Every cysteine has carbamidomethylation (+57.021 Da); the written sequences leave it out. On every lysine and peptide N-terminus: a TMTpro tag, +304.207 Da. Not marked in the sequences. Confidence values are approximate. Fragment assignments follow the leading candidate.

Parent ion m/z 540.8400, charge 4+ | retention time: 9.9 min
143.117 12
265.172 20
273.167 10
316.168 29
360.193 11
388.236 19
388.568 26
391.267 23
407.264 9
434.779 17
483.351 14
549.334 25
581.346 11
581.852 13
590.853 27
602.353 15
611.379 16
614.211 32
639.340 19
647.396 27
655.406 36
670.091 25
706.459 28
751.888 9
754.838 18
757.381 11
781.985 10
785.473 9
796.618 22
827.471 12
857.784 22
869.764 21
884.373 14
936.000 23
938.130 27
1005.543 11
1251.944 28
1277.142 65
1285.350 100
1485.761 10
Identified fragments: y(3) +GFK (655.406), b(2)(2+) +MK (434.779), b(5)(2+) +PNT (590.853), b(6)(2+) +L (647.396), b(9)(2+) +VLG (781.985), b(5)-H2O(2+) (581.852)
Candidate: MKPNTLVLGFK
Conf.: 90%
Not ruled out: none
Modified residues: only the fixed ones; Calculated monoisotopic mass: 2159.3322 Da; Error: -0.6 ppm; Matched intensity: 15%; Cleavages seen: 5 of 10; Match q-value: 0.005; From protein: Solute carrier family 12 member 2 (SLC12A2, P55011); Residues: 879-889; Observed mass: 2159.331 Da

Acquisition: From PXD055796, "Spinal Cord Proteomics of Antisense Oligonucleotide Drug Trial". Taxon: Homo sapiens. The digesting enzyme was trypsin. These are HCD spectra acquired on Orbitrap Astral.